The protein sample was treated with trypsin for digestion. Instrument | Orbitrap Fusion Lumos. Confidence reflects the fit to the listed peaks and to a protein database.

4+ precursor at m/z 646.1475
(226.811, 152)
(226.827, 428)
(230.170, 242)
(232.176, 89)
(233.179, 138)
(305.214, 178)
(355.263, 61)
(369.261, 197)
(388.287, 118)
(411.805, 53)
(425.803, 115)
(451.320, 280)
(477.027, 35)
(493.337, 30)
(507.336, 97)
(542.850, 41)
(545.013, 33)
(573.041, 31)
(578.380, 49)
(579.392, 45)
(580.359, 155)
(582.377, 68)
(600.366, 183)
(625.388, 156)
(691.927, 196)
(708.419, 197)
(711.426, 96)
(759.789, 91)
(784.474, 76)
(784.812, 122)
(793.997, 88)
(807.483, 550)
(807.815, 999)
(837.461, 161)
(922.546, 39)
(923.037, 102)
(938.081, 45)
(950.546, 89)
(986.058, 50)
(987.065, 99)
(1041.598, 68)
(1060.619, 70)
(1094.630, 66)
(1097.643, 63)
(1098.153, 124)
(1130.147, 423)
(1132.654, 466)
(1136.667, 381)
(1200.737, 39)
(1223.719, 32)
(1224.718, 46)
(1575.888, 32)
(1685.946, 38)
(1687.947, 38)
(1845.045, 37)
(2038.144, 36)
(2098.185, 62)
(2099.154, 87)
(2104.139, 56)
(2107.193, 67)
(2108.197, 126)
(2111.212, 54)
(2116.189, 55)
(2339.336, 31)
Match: [+304.2071]-K[+304.2071]IYADK[+304.2071]LEQEK[+304.2071]
Probability correct: 0.99
Could also be: nothing close
Mods: a TMTpro tag on the N-terminus, a TMTpro tag on K1, a TMTpro tag on K6 and a TMTpro tag on K11 | Elemental formula: C93[13C]28H201N19[15N]8O32 | Theoretical neutral mass: 2580.5633 Da | Error: -0.9 ppm | Explained intensity: 27% | Cleavages seen: 10 of 10 | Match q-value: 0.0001 | Neutral mass: 2580.561 Da | Residues the ladder does not order: none
Fragment assignments: tag ion = 305.214, b1(2+) = 369.261, b2(2+) = 425.803, y1 = 451.320, b3(2+) = 507.336, b4(2+) = 542.850, y2 = 580.359, b7(3+) = 582.377, b5(2+) = 600.366, b8(3+) = 625.388, y6(2+) = 691.927, y3 = 708.419, y4 = 837.461, y10(2+) = 923.037, y5 = 950.546, y10 = 1845.045